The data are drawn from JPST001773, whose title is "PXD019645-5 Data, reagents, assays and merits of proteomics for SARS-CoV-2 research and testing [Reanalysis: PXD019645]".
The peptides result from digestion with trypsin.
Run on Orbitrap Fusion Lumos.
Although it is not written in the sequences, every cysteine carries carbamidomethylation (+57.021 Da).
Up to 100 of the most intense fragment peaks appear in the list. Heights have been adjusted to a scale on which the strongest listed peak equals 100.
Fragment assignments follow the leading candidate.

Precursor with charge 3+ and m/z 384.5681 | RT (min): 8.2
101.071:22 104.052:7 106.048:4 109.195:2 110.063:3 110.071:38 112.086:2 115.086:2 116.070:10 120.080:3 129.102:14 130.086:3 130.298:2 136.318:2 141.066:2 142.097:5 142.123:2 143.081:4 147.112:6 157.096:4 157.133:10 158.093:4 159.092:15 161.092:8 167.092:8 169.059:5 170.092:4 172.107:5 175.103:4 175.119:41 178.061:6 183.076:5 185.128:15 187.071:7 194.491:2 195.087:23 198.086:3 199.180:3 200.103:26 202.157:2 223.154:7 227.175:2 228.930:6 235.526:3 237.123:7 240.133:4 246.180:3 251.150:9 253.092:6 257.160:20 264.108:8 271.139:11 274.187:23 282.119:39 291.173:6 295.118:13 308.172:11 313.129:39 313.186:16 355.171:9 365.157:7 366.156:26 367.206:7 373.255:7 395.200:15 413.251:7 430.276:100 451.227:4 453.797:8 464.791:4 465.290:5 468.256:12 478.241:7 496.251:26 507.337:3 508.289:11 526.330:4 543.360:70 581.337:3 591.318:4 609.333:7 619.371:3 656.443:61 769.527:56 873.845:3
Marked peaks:
y1	175.12
y2	274.19
y3	373.26
y4	430.28
y5	543.36
y6	656.44
y7	769.53
y8 2+	453.80
b5	496.25
b6	609.33
y1-NH3	158.09
y2-NH3	257.16
y4-NH3	413.25
y5-NH3	526.33
b4-H2O	365.16
b5-H2O	478.24
b6-H2O	591.32
a2	161.09
a5	468.26
a6	581.34
int(GV-CO)	129.10
int(GV)	157.10
int(GH-CO)	167.09
int(GH)	195.09
int(LL-CO)	199.18
int(HL-CO)	223.15
int(LL)	227.18
int(HL)	251.15
int(SGH-H2O)	264.11
int(SGH)	282.12
int(GHL)	308.17
int(SGHL)	395.20
immonium H	110.07
immonium R-NH3	112.09
Sequence: TSGHLLLGVVR
Certainty: very high
Elemental formula: C51H90N16O14 | Monoisotopic mass: 1150.6822 Da | Precursor error: +0.2 ppm | Explained intensity: 64% | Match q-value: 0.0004 | Measured neutral mass: 1150.682 Da